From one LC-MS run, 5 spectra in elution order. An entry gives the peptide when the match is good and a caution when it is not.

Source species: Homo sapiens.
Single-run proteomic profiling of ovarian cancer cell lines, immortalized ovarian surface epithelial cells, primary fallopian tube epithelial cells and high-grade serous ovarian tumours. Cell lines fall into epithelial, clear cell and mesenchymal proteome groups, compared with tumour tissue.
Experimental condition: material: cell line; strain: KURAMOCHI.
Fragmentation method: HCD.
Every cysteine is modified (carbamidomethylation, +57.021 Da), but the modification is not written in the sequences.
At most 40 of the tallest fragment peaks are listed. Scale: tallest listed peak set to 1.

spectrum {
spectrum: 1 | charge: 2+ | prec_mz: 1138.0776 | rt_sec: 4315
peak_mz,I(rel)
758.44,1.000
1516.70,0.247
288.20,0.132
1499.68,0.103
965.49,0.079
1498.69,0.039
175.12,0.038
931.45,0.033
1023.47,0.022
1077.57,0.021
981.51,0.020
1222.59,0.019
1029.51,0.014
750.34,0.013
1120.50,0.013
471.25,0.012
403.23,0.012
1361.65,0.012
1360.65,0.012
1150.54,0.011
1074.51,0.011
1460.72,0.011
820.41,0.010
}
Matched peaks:
m/z 175.12: y1
m/z 758.44: y7
m/z 1499.68: b12-H2O
m/z 750.34: b12-H2O^2
Candidates:
#1 [Gln->pyro-Glu]-QFHFTDRHSLQHGVSLLNR (prob. 0.40)
#2 VGHGVPDGIPDVVVEMAEADLR (prob. 0.15)

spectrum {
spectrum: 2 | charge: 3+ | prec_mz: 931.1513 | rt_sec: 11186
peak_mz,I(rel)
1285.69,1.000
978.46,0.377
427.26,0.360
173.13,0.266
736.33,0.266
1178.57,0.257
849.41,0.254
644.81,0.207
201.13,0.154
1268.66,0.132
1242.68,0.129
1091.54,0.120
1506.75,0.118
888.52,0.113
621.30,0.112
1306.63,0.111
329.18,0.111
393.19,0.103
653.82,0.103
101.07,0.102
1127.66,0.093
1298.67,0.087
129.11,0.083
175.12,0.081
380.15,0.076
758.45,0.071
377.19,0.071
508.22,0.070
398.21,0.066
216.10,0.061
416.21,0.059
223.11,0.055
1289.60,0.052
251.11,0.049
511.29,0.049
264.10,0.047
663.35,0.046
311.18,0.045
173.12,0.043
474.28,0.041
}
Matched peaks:
m/z 393.19: y3
m/z 508.22: y4
m/z 621.30: y5
m/z 736.33: y6
m/z 849.41: y7
m/z 978.46: y8
m/z 1091.54: y9
m/z 1178.57: y10
m/z 1306.63: y11
m/z 653.82: y11^2
m/z 1506.75: y13
m/z 1285.69: b11
m/z 1289.60: y11-NH3
m/z 644.81: y11-H2O^2
m/z 1268.66: b11-NH3
m/z 329.18: int TVQ
m/z 416.21: int TVQS
Candidates:
#1 [Carbamyl]-AAETTLTELRRTVQSLEIDLDSMR (prob. 0.90)
Backbone bonds with an ion: 10 of 23 | Protein: Keratin, type I cytoskeletal 18 (KRT18, P05783) | Protein's organism: Homo sapiens

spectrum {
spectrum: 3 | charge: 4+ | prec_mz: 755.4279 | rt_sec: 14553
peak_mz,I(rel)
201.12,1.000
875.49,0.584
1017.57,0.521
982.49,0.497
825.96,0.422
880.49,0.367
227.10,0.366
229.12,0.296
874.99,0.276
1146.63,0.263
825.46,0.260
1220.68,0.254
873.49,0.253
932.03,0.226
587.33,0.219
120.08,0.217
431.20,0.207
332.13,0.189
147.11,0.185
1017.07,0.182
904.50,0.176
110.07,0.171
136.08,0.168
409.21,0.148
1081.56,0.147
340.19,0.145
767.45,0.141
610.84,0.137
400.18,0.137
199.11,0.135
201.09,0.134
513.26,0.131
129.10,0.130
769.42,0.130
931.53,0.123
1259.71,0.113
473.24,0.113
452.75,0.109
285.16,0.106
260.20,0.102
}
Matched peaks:
m/z 147.11: y1
m/z 873.49: y8
m/z 1220.68: y11
m/z 610.84: y11^2
m/z 767.45: y14^2
m/z 880.49: y16^2
m/z 587.33: y16^3
m/z 904.50: b8
m/z 452.75: b8^2
m/z 1146.63: b10
m/z 1259.71: b11
m/z 129.10: y1-H2O
m/z 201.12: y2-NH3
m/z 199.11: int PE-CO
m/z 227.10: int PE
m/z 285.16: int NVA
m/z 340.19: int EIP
m/z 110.07: imm H
Candidates:
#1 GLLHLQQNIEIPEISLPIHPMITNVAK (prob. 0.90)
Backbone bonds with an ion: 7 of 26 | Protein: Cytoplasmic dynein 1 heavy chain 1 (DYNC1H1, Q14204) | Protein's organism: Homo sapiens

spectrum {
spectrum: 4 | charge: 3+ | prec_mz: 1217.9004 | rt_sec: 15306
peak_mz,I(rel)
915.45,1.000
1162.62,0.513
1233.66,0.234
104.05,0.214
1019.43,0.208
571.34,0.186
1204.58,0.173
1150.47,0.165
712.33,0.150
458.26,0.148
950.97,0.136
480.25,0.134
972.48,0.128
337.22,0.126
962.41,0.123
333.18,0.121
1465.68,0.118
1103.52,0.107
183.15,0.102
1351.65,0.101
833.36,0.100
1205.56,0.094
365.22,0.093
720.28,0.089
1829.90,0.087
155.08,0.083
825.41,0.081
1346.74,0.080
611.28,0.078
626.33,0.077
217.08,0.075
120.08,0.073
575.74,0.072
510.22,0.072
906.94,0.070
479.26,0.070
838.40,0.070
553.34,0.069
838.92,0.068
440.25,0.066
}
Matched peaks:
m/z 333.18: y3
m/z 480.25: y4
m/z 611.28: y5
m/z 712.33: y6
m/z 825.41: y7
m/z 972.48: y8
m/z 1103.52: y9
m/z 1204.58: y10
m/z 1351.65: y11
m/z 1465.68: y12
m/z 838.40: y14^2
m/z 1829.90: y16
m/z 915.45: y16^2
m/z 950.97: y17^2
m/z 906.94: y16-NH3^2
m/z 155.08: int PG
m/z 217.08: int TD
m/z 365.22: int PGPI
m/z 479.26: int PGPIN
m/z 626.33: int PGPINF
m/z 104.05: imm M
m/z 120.08: imm F
Candidates:
#1 [Acetyl]-GKNPTDEYLDAMMNEAPGPINFTMFLTMFGEK (prob. 0.85)
Backbone bonds with an ion: 13 of 31 | Protein: Myosin regulatory light chain 12A (MYL12A, P19105) | Protein's organism: Homo sapiens

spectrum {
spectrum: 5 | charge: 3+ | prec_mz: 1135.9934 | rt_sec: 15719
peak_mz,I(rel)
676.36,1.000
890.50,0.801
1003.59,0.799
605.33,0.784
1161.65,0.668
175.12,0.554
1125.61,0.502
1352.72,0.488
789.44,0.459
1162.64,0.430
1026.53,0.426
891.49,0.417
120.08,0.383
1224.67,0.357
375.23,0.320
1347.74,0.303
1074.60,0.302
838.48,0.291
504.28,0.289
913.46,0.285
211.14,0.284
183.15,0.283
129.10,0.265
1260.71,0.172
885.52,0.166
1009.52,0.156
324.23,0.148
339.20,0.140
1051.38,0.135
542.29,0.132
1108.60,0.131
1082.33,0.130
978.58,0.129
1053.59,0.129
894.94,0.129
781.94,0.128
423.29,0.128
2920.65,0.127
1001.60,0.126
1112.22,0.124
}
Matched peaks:
m/z 175.12: y1
m/z 375.23: y3
m/z 504.28: y4
m/z 605.33: y5
m/z 676.36: y6
m/z 789.44: y7
m/z 890.50: y8
m/z 1003.59: y9
m/z 1074.60: y10
m/z 1161.65: y11
m/z 1260.71: y12
m/z 1347.74: y13
m/z 885.52: y17^2
m/z 183.15: int PL-CO
m/z 211.14: int PL
m/z 324.23: int PLL
m/z 339.20: int QPL
m/z 423.29: int PLLV
Candidates:
#1 RKGGISNILEELVVQPLLVSVSALTLATETVR (prob. 0.90)
Backbone bonds with an ion: 13 of 31 | Protein: T-complex protein 1 subunit delta (CCT4, P50991) | Protein's organism: Homo sapiens